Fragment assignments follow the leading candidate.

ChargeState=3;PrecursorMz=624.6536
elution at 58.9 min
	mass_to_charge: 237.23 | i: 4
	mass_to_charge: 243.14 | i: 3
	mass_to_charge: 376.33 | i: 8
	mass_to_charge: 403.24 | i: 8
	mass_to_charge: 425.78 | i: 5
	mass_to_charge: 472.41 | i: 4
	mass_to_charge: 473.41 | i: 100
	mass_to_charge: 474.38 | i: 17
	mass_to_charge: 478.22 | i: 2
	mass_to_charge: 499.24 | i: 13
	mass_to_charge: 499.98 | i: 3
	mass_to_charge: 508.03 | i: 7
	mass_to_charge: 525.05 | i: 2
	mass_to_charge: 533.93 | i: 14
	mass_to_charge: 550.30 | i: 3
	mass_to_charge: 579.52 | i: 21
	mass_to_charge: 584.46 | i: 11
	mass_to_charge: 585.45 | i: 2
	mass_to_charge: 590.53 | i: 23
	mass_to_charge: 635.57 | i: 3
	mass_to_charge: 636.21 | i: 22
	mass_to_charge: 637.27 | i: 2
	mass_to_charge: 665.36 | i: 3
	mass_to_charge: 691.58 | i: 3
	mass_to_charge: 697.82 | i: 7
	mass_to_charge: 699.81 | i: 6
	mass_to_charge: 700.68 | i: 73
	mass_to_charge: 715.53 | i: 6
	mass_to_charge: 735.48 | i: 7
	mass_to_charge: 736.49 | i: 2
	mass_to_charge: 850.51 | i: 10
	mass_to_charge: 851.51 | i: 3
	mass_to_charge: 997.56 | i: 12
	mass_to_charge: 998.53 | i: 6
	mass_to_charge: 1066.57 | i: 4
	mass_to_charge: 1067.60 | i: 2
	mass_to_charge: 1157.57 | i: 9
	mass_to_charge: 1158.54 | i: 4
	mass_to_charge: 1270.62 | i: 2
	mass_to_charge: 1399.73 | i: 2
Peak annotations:
  376.33 y1+
  473.41 y2+
  237.23 y2++
  715.53 y4+
  735.48 b4+
  850.51 b5+
  425.78 b5++
  997.56 b6+
  499.24 b6++
  1157.57 b7+
  579.52 b7++
  1270.62 b8+
  636.21 b8++
  1399.73 b9+
  700.68 b9++
  584.46 y3-H2O+
  691.58 b9-H2O++
  474.38 y2+ isotope
  736.49 b4+ isotope
  851.51 b5+ isotope
  998.53 b6+ isotope
  1158.54 b7+ isotope
Peptide call: [TMT6plex]-M[Oxidation]QMVDFC[Carbamidomethyl]LEPK[TMT6plex] [0.60] / [TMT6plex]-MQM[Oxidation]VDFC[Carbamidomethyl]LEPK[TMT6plex] [0.35]
Same sequence; the site is what is uncertain.

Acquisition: Origin (species): Pelagomonas calceolata. Conditions of this sample: strain: CCMP1756; material: cells; medium: Aquil synthetic seawater; mixed conditions: iron replete, deplete and resupply at high and low light, day and night, plus pooled reference; fraction: 4. Cleaved with trypsin. Instrument used: LTQ Orbitrap Velos. Fragmentation used: CID. Fragment masses are of low resolution, good to about 0.5 m/z.